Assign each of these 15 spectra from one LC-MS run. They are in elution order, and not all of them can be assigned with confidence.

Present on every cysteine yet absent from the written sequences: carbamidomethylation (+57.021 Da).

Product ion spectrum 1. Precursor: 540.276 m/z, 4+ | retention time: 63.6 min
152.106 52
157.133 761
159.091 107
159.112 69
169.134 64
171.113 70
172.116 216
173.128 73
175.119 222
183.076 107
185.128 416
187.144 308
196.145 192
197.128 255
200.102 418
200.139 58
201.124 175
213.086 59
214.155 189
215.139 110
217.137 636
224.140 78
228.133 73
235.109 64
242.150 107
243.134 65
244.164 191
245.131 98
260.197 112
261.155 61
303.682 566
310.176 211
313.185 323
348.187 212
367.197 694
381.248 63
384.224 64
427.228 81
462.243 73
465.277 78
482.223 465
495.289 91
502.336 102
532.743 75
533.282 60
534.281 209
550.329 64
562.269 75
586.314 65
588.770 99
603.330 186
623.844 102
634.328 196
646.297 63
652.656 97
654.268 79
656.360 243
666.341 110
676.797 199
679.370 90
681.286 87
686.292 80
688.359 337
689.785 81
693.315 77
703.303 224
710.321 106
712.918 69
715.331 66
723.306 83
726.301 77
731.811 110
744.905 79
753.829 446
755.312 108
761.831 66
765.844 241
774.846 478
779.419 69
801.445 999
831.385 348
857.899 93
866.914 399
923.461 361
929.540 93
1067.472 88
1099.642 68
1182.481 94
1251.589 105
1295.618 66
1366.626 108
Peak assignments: no assignments
Putative peptide: no peptide assigned

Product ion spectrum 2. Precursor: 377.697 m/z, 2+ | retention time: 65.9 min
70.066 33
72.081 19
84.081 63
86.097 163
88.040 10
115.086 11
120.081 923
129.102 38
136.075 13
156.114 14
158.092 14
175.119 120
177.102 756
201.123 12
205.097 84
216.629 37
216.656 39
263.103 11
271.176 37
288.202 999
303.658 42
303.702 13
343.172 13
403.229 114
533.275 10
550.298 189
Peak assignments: no assignments
Putative peptide: no confident match

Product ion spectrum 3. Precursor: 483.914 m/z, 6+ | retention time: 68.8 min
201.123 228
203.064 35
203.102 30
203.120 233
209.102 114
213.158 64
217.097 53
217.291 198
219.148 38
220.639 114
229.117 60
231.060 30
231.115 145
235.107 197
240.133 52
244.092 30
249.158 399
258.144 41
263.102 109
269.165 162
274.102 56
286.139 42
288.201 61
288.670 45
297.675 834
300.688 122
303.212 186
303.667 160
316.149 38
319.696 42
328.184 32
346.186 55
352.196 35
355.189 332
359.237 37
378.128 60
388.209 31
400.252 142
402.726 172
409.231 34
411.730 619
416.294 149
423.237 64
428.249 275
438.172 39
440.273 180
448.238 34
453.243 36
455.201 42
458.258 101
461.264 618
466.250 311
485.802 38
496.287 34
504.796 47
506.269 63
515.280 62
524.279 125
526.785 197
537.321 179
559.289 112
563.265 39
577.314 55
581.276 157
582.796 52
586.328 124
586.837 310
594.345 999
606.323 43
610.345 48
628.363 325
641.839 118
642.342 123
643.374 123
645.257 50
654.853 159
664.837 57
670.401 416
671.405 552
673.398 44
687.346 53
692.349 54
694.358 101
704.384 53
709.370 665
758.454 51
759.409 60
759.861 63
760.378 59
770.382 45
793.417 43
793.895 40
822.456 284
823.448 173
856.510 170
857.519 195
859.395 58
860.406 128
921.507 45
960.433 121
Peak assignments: no assignments
Putative peptide: not identified

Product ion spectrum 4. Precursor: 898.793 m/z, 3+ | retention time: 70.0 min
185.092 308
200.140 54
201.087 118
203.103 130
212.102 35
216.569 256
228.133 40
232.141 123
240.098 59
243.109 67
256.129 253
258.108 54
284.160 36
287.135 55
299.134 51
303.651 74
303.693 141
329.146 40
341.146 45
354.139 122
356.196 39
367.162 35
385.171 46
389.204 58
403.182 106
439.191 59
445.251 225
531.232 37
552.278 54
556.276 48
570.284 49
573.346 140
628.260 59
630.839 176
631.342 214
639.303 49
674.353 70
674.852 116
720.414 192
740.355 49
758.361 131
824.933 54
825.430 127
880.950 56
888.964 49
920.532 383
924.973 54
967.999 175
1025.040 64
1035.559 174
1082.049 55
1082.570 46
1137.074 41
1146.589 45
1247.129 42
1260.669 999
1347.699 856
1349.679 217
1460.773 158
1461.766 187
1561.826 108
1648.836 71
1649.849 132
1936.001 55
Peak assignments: no assignments
Putative peptide: unassigned

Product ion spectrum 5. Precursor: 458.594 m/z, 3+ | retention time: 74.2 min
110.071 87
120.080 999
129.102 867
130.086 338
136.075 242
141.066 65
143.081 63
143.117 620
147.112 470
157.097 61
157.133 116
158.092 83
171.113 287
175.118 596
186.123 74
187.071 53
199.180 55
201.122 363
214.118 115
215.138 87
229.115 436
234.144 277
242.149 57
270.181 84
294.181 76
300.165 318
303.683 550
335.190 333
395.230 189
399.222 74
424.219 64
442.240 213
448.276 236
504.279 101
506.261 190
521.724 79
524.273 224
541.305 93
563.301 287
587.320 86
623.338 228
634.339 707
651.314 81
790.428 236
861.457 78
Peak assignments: no assignments
Putative peptide: no reliable match
Some peaks fit a peptide that may have been co-isolated: AVVELAGVADITSK (3+, m/z 458.26): y1 147.112, b2 171.113, y2 234.144, b3 270.181, y3 335.190, b4 399.222, y4 448.276, y5 563.301, y6 634.339, y8 790.428

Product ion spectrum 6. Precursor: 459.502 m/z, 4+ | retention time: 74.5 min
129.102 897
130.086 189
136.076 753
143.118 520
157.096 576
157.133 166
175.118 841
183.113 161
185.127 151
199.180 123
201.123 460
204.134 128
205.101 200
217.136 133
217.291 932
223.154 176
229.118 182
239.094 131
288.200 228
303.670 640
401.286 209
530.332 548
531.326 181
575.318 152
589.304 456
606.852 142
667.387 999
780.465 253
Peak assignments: no assignments
Putative peptide: unidentified

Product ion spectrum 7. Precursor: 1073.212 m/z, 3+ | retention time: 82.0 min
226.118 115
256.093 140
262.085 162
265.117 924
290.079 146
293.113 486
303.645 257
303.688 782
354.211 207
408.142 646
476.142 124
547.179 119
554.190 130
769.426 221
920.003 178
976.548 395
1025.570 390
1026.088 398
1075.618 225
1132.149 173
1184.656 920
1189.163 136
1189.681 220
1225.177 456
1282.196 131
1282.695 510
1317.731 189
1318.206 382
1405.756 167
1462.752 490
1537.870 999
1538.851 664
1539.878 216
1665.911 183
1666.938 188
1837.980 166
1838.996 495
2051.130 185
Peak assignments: no assignments
Putative peptide: unknown

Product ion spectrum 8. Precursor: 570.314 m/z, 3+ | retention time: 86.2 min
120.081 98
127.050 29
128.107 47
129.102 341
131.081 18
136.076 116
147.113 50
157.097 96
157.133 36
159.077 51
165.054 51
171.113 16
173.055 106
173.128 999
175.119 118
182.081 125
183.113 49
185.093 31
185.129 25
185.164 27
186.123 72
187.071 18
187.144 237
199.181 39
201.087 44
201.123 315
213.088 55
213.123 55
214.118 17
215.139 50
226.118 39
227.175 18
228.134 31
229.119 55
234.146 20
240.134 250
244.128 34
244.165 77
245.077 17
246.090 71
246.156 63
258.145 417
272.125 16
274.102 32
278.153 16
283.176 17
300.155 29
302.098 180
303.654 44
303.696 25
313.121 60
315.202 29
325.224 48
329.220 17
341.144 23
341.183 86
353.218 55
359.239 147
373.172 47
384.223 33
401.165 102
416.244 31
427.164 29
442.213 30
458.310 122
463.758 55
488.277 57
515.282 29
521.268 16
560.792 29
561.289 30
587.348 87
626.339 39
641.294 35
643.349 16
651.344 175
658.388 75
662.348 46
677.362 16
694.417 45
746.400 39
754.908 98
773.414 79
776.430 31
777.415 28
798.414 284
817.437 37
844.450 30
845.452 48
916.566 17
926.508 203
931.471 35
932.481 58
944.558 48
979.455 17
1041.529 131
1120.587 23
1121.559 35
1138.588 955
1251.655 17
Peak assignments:
  175.119 y1
  246.156 y2
  359.239 y3
  244.128 b2
  677.362 b6
  626.339 y5-NH3
  226.118 b2-H2O
  773.414 b7-NH3
  120.081 immonium F
Putative peptide: KDTGFKLFEHFLAR (doubtful)

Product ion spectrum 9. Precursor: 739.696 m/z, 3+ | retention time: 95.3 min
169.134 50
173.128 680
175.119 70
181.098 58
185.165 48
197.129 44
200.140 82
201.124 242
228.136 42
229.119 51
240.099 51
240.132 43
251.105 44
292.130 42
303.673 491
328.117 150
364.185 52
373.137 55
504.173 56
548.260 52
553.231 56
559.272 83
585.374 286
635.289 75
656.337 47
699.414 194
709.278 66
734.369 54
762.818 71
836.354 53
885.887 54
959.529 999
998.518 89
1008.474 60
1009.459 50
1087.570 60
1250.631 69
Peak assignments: no assignments
Putative peptide: none found

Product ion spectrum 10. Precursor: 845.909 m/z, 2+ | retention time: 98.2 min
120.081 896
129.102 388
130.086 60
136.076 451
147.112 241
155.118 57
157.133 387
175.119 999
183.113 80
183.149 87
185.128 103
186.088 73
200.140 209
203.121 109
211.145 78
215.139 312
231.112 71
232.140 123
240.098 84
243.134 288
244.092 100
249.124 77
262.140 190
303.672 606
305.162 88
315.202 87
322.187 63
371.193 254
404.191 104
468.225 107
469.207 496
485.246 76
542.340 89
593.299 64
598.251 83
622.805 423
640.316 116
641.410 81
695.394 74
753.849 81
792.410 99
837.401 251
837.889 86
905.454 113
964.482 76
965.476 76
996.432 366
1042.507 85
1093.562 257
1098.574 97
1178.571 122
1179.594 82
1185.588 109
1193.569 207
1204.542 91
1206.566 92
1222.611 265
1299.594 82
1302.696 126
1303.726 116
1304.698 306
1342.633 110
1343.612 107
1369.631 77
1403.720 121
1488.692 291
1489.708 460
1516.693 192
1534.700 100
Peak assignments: no assignments
Putative peptide: no peptide assigned

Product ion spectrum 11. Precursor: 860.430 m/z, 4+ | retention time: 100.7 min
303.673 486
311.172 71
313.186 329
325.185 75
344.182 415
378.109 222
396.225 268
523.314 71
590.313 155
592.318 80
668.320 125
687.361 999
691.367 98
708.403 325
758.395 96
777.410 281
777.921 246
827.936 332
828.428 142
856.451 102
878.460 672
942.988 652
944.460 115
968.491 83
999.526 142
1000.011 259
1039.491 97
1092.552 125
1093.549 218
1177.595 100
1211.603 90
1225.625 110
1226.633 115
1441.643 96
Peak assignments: no assignments
Putative peptide: none found

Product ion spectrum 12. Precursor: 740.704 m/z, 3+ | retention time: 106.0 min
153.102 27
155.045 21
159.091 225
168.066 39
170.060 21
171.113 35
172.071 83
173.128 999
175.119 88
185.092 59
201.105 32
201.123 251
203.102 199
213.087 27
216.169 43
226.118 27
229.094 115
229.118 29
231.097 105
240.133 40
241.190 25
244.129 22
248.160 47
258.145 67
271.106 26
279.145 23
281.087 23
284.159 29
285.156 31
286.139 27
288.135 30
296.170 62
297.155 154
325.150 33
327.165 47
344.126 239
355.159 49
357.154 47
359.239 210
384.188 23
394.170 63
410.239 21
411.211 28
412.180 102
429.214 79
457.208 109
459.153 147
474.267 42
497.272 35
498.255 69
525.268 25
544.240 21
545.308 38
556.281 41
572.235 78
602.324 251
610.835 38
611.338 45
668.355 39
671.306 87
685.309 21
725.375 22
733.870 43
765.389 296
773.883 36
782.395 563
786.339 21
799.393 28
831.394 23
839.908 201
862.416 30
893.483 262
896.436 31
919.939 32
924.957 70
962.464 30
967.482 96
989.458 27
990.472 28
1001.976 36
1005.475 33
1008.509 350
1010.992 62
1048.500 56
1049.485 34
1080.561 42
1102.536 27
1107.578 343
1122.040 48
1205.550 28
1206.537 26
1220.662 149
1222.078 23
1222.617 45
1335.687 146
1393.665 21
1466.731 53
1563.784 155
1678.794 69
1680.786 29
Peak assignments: no assignments
Putative peptide: no peptide assigned

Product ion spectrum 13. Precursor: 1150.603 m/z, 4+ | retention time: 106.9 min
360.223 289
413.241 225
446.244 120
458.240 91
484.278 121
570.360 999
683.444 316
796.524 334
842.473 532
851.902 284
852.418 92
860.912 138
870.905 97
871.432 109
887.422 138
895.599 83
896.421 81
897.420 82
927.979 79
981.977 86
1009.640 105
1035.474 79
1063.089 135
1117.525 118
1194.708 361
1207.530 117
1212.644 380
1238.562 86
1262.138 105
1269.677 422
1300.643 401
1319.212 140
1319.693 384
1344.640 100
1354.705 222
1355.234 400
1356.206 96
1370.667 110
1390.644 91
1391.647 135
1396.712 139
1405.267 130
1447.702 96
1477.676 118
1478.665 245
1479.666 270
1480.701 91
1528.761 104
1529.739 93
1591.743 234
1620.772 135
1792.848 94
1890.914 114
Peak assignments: no assignments
Putative peptide: unassigned

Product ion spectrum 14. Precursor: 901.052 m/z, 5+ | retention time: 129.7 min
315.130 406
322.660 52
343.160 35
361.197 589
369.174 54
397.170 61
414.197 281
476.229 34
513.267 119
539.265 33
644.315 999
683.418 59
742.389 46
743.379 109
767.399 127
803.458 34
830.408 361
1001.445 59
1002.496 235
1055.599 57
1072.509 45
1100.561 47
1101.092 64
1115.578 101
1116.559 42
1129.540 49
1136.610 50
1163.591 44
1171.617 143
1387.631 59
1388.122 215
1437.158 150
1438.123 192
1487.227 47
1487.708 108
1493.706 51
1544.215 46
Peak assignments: no assignments
Putative peptide: no peptide assigned

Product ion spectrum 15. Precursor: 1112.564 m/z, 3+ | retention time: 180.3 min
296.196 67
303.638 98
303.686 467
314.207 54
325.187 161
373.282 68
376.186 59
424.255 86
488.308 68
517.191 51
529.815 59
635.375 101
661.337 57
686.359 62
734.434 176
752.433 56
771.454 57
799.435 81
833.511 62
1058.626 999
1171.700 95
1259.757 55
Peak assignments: no assignments
Putative peptide: no reliable match

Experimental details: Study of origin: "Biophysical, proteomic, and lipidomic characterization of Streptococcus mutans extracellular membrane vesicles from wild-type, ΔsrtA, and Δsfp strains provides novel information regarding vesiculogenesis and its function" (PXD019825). The analysed material came from Streptococcus mutans serotype C. Sample details: material: cytoplasmic membrane; medium: Terleckyj defined medium; genotype: wild type. Digest: trypsin. Acquisition instrument: Q Exactive HF.